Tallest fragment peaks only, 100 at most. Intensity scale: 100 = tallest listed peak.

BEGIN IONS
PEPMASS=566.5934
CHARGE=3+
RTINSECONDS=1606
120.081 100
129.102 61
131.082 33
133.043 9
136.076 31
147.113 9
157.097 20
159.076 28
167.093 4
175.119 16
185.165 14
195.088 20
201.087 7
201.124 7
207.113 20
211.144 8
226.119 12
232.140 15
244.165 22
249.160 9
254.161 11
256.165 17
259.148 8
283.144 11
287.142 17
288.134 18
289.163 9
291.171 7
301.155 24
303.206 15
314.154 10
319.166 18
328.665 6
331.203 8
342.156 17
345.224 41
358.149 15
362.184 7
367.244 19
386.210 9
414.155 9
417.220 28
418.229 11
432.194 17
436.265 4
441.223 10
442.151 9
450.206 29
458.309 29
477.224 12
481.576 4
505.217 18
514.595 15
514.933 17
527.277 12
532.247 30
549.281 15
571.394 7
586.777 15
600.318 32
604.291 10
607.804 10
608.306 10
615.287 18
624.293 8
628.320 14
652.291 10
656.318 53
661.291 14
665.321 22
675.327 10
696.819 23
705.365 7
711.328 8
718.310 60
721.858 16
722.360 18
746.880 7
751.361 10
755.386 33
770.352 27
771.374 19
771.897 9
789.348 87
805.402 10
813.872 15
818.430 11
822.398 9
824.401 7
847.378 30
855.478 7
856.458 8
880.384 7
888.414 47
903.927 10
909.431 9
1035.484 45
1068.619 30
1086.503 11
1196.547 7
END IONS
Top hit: ASFYGHFVAGEDQNR (99%)
Modifications: none
Formula: C75H104N22O24
Error: -0.6 ppm
Intensity explained: 39%
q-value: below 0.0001
Source protein: Proline dehydrogenase (NEZAVI_LOCUS4461, A0A9P0E4N5)
Taxon: Nezara viridula
Order not fixed by the main ion series: none
Identified fragments:
175.119 y1
289.163 y2
417.220 y3
532.247 y4
661.291 y5
718.310 y6
789.348 y7
888.414 y8
1035.484 y9
586.777 y10(2+)
615.287 y11(2+)
696.819 y12(2+)
770.352 y13(2+)
813.872 y14(2+)
159.076 b2
909.431 b8
288.134 b3-H2O
131.082 a2
342.156 internal GHF
358.149 internal YGH
441.223 internal GHFV
505.217 internal FYGH
120.081 imm F
136.076 imm Y

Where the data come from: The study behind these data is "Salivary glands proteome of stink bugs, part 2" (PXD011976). Taxon: Nezara viridula. Sample conditions: material: salivary glands; sex and stage: mature female; extract: soluble protein extract, trypsin digest. The sample was digested using trypsin. Data were collected on Q Exactive Plus.